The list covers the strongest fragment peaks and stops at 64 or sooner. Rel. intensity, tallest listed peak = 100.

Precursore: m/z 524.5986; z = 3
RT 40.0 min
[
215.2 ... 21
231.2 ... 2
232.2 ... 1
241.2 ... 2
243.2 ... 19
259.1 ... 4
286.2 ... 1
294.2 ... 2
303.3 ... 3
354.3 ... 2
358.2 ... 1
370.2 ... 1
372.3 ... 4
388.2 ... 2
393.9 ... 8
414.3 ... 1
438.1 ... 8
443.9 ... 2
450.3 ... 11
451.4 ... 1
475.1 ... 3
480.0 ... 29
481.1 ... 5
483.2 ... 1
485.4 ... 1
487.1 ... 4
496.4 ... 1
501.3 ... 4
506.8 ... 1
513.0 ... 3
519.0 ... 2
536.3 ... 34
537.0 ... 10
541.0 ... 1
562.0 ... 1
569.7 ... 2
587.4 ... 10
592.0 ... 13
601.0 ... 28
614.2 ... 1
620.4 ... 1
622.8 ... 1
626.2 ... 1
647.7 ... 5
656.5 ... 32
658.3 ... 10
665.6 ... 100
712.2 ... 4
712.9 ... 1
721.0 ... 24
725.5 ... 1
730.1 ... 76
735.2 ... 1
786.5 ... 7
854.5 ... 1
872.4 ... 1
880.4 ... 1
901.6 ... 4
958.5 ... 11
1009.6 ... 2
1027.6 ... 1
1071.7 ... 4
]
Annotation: a2 or y2-NH3 at 215.2, b2 at 243.2, y3 at 303.3, b3-H2O at 354.3, b3 at 372.3, y12-H2O^3 at 438.1, y4 at 450.3, y4+i at 451.4, y9^2 at 480.0, y13^3 at 487.1, b4 at 501.3, y10^2 at 536.3, y5 at 587.4, y11-H2O^2 at 592.0, y11^2 at 601.0, y12-H2O^2 at 656.5, y6 at 658.3, y12^2 at 665.6, y13-H2O^2 at 721.0, y13^2 at 730.1, y8 at 901.6, y9 at 958.5, y10 at 1071.7
Call: IEEELGDKAHFAGR
Reliability: firm
Mods: none
Monoisotopic mass: 1570.7740 Da
Mass error: +0.0 ppm
From protein: Beta-enolase (ENO3, A0ABM5EJR9)
Residues: 413-426
Protein's organism: Pogona vitticeps

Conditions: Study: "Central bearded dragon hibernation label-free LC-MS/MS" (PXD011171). Sample origin: Pogona vitticeps. The protease here was trypsin. The instrument in this experiment was Orbitrap Fusion Lumos. Fragment tolerance: 0.5 m/z.